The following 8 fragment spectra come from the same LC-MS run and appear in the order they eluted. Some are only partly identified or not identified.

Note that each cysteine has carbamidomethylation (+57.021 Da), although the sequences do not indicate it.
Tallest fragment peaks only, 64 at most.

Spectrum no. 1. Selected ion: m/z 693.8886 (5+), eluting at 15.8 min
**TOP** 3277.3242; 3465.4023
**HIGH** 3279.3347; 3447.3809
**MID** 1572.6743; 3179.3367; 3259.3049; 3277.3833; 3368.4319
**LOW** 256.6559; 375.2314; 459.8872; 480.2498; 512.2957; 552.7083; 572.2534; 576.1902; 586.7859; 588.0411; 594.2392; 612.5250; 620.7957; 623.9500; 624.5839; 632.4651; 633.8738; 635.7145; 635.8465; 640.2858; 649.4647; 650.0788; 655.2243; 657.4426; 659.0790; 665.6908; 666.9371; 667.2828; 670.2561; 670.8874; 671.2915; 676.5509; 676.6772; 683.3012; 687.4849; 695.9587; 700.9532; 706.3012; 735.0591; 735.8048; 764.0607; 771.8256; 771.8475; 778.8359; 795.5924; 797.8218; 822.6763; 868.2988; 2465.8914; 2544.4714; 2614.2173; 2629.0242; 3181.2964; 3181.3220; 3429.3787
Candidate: STPEDHRNS[+79.9663]STETDQQPHS[+79.9663]PDSSSSVHSIR - 20%; else ST[+79.9663]PEDHRNSSTETDQQPHS[+79.9663]PDSSSSVHSIR - 15%; else S[+79.9663]TPEDHRNSSTETDQQPHS[+79.9663]PDSSSSVHSIR - 10%; else STPEDHRNSSTET[+79.9663]DQQPHS[+79.9663]PDSSSSVHSIR - 5%
The fragments leave the site open.
Assigned peaks, taking the likeliest candidate: prec = 3465.4023, y28 = 3277.3242, y28-H3PO4 = 3179.3367, y28-H2O = 3259.3049, y14 = 1572.6743, y4 = 512.2957, y9^2+ = 480.2498, y12-H3PO4^2+ = 620.7957, y3 = 375.2314, b9^2+ = 552.7083

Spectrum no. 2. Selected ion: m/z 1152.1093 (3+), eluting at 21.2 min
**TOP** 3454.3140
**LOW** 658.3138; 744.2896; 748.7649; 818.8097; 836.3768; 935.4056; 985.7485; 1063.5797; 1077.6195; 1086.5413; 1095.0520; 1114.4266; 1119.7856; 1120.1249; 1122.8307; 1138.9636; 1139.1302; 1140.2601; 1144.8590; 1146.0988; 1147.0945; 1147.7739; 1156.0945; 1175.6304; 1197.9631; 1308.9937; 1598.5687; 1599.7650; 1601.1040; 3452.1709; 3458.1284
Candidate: EQPEMEDANS[+79.9663]EKS[+79.9663]INEENGEVSEDQSQNK - 15%; else EQPEMEDANSEKS[+79.9663]INEENGEVSEDQS[+79.9663]QNK - 10%; else EQPEMEDANS[+79.9663]EKSINEENGEVSEDQS[+79.9663]QNK - 10%; else EQPEMEDANSEKS[+79.9663]INEENGEVS[+79.9663]EDQSQNK - 10%
The fragments leave the site open.
Assigned peaks, taking the likeliest candidate: prec = 3454.3140, y8 = 935.4056, prec-H2O^3+ = 1146.0988, b6 = 744.2896

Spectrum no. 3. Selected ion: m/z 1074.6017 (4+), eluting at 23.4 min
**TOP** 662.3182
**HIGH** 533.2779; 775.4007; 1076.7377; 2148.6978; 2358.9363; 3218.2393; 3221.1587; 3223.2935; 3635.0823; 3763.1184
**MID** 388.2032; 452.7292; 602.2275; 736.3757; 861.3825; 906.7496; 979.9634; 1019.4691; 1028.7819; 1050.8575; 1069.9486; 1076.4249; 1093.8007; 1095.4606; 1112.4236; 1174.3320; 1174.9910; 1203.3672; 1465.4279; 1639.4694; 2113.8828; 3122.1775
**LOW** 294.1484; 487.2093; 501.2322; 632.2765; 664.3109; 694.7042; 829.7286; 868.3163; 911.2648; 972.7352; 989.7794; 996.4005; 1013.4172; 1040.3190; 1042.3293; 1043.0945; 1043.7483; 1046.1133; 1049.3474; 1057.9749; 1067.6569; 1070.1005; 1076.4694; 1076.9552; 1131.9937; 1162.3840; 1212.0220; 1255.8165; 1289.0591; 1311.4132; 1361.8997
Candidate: KEDS[+79.9663]DEEEDDDS[+79.9663]EEDEEDDEDEDEDEDEIEPAAM[+15.9949]K - 90%
Modified residues: phosphorylation on S4, phosphorylation on S12 and oxidation on M34
Calculated mass: 4294.3633 Da
Precursor error: +3.4 ppm
Explained intensity: 33%
Organism: Homo sapiens
Assigned peaks: y6 = 662.3182, y5 = 533.2779, b30 = 3763.1184, y7 = 775.4007, b16^2+ = 1028.7819, b14^2+ = 906.7496, y7^2+ = 388.2032, y9 = 1019.4691, y8^2+ = 452.7292, prec-H2O^4+ = 1070.1005, y9-H2O^2+ = 501.2322, b8 = 1042.3293, y11^2+ = 632.2765, y2 = 294.1484

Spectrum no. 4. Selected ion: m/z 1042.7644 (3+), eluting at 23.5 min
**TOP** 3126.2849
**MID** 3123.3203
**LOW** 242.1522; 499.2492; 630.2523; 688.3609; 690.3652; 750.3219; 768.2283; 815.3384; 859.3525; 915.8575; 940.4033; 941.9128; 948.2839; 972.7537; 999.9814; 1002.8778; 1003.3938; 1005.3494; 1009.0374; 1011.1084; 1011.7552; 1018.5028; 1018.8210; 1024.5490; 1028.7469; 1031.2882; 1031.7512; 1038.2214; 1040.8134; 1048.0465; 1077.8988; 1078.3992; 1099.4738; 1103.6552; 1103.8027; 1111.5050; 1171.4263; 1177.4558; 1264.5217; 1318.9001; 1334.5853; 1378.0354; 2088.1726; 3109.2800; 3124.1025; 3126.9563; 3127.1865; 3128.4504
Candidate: KVTS[+79.9663]PSSSSSSSSSDSESDDEADVSEVTPR - 10%; else KVTSPSSSSSSSSSDSES[+79.9663]DDEADVSEVTPR - 10%; else KVTSPSSSSSSSSSDS[+79.9663]ESDDEADVSEVTPR - 10%; else KVTSPSSSSSSSSS[+79.9663]DSESDDEADVSEVTPR - 5%
The fragments leave the site open.
Assigned peaks, taking the likeliest candidate: prec = 3126.2849, y6 = 688.3609, b7-NH3 = 750.3219

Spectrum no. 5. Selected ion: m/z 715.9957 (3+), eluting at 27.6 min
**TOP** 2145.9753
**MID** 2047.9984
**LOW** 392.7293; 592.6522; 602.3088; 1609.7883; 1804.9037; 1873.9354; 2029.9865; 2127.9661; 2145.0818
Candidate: SSS[+79.9663]PVTELASRS[+79.9663]PIRQDR - 25%; else S[+79.9663]SSPVTELASRS[+79.9663]PIRQDR - 10%; else SS[+79.9663]SPVTELASRS[+79.9663]PIRQDR - 5%; else SSS[+79.9663]PVTELAS[+79.9663]RSPIRQDR - 5%
The fragments leave the site open.
Assigned peaks, taking the likeliest candidate: prec = 2145.9753, y16-H3PO4 = 1873.9354, y15 = 1804.9037, y15^3+ = 602.3088, y6^2+ = 392.7293

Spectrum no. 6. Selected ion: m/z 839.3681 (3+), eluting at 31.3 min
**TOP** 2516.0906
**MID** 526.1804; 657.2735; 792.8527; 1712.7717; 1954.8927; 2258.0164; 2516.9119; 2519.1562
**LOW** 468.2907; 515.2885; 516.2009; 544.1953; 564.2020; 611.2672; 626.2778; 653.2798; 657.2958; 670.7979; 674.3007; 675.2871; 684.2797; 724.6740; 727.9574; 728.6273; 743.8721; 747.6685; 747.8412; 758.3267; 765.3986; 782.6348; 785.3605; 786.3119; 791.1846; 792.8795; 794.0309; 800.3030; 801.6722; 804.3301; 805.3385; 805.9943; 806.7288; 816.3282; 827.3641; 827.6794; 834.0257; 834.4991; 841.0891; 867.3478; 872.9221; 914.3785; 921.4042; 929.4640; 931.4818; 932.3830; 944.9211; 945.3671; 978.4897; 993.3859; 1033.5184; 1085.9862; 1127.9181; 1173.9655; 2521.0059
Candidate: EESSELEQPFAQDTSS[+79.9663]VGPDRK - 45%; else EESSELEQPFAQDTS[+79.9663]SVGPDRK - 30%; else EESSELEQPFAQDT[+79.9663]SSVGPDRK - 10%
The fragments leave the site open.
Assigned peaks, taking the likeliest candidate: prec = 2516.0906, y15 = 1712.7717, b6-H2O = 657.2735, y14^2+ = 792.8527, y17 = 1954.8927, y20 = 2258.0164, y16^2+ = 921.4042, b7-H2O = 786.3119, b8-H2O = 914.3785, b5-H2O = 544.1953, y19^2+ = 1085.9862, y4 = 515.2885, b6 = 675.2871, y12^2+ = 670.7979, b7 = 804.3301, y11-H2O^2+ = 626.2778, y14-H3PO4^2+ = 743.8721, b8 = 932.3830

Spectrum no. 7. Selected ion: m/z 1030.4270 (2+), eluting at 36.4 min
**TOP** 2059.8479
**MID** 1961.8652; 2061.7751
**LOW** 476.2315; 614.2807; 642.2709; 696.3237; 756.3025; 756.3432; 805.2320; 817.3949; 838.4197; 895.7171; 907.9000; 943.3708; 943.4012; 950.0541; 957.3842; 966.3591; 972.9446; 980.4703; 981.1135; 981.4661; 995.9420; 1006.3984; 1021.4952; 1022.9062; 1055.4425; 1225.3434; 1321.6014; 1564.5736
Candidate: FSGWYDADLS[+79.9663]PAGHEEAK - 90%
Modified residues: phosphorylation on S10
Calculated mass: 2058.8361 Da
Precursor error: +1.6 ppm
Explained intensity: 62%
Organism: Homo sapiens
Assigned peaks: prec = 2059.8479, y17-H3PO4^2+ = 907.9000, y8 = 838.4197, b17^2+ = 957.3842, b9 = 1055.4425, b6 = 756.3025, y13-H3PO4 = 1321.6014, y4 = 476.2315

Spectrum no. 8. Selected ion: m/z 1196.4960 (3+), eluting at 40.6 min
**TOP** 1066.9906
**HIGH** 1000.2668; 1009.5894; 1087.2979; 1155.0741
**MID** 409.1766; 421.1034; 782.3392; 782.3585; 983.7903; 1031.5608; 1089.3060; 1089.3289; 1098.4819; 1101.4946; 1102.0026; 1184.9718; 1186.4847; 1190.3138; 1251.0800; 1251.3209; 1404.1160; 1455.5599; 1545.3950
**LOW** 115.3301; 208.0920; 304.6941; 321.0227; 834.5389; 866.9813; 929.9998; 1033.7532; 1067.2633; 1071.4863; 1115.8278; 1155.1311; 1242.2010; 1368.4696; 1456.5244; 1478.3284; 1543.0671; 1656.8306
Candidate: GSTYSPTSPGYSPTSPTYSLTSPAISPDDS[+79.9663]DEEN - 60%
Assigned peaks: y9 = 1087.2979, y8 = 1000.2668, y12 = 1368.4696

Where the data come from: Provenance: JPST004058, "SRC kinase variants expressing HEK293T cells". The sample is from Homo sapiens. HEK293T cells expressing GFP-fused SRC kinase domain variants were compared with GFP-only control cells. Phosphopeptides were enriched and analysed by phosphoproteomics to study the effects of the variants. Sample conditions: strain: HEK293T; material: cell lysate; extract: TiO2 phosphopeptide enrichment; genotype: GFP only (control). Enzymatic digestion was performed using trypsin.